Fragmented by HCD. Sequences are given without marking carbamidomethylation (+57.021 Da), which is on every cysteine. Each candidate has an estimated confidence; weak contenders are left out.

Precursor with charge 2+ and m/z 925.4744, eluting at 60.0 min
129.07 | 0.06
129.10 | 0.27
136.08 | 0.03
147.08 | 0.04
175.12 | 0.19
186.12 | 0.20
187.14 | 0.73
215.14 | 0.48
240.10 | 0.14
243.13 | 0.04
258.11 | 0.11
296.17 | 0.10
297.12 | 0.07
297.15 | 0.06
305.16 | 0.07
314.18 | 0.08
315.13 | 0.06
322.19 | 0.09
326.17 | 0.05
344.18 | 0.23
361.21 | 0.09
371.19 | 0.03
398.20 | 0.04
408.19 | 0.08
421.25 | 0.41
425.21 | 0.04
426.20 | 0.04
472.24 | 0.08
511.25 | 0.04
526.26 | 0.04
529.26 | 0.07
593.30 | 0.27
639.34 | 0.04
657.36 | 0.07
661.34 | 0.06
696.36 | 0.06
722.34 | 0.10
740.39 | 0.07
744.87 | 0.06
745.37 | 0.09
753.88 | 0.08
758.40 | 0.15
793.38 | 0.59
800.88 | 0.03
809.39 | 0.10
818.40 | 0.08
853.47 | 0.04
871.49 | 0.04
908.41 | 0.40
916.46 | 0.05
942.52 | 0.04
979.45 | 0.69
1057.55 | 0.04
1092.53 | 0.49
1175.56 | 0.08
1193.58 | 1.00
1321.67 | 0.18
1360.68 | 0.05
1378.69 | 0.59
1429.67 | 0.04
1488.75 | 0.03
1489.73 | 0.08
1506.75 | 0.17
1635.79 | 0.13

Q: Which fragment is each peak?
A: 175.12 is y1 +R, 322.19 is y2 +F, 421.25 is y3 +V, 593.30 is y5 +GD, 722.34 is y6 +E, 793.38 is y7 +A, 908.41 is y8 +D, 979.45 is y9 +A, 1092.53 is y10 +L, 1193.58 is y11 +T, 1321.67 is y12 +K, 661.34 is y12²⁺, 1378.69 is y13 +G, 1506.75 is y14 +Q, 753.88 is y14²⁺, 1635.79 is y15 +E, 818.40 is y15²⁺, 215.14 is b2 +TL, 344.18 is b3 +E, 472.24 is b4 +Q, 529.26 is b5 +G, 657.36 is b6 +K, 758.40 is b7 +T, 871.49 is b8 +L, 942.52 is b9 +A, 1057.55 is b10 +D, 1429.67 is b14, 305.16 is y2-NH3, 1175.56 is y11-H2O, 1360.68 is y13-H2O, 1488.75 is y14-H2O, 1489.73 is y14-NH3, 744.87 is y14-H2O²⁺, 745.37 is y14-NH3²⁺, 809.39 is y15-H2O²⁺, 326.17 is b3-H2O, 511.25 is b5-H2O, 639.34 is b6-H2O, 740.39 is b7-H2O, 853.47 is b8-H2O, 187.14 is a2, 916.46 is prec-H2O²⁺, 186.12 is GK internal, 240.10 is EQ-H2O internal, 243.13 is LE internal, 258.11 is EQ internal, 297.12 is EQG-H2O internal, 314.18 is QGK internal, 315.13 is EQG internal, 371.19 is LEQ internal

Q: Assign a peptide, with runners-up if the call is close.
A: TLEQGKTLADAEGDVFR - almost certain